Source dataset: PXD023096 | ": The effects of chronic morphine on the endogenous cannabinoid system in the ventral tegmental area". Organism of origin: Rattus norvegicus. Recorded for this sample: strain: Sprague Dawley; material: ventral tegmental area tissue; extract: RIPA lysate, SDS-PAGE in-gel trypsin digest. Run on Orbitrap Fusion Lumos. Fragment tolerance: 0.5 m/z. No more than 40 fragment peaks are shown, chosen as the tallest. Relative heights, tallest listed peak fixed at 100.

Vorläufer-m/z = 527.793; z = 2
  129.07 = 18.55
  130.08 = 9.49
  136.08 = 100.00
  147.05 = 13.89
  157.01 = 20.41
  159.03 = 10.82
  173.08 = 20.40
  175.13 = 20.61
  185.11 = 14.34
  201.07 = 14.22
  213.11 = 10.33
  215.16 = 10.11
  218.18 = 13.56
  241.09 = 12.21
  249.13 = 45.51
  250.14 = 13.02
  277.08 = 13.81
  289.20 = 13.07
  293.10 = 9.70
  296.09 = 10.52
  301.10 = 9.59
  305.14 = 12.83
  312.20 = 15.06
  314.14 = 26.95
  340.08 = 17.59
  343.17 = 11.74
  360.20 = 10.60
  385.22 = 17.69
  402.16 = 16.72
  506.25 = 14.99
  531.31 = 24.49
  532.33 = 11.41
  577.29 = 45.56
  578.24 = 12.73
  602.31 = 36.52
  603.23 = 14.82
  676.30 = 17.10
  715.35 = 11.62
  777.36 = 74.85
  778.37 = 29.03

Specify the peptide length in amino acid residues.
10 residues in total.

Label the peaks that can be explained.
[(129.07, "y1-H2O"), (147.05, "y1"), (201.07, "y2-NH3"), (213.11, "a2"), (218.18, "y2"), (241.09, "b2"), (289.20, "y3"), (312.20, "a3"), (340.08, "b3"), (385.22, "y4-NH3"), (402.16, "y4"), (506.25, "b5-H2O"), (531.31, "y5"), (532.33, "y5 iso1"), (602.31, "y6"), (603.23, "y6 iso1"), (715.35, "y7")]

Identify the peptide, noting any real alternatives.
[-17.0265]-QEVLAELAAK - 99%

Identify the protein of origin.
Alanine aminotransferase 1 (Gpt, P25409), residues 380 to 389.

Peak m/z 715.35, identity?
mz=715.35; ion=y7; description=the last 7 residues (LAELAAK), charge 1+

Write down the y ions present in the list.
y1, y2, y3, y4, y5, y6 and y7.

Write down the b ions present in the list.
b2 and b3.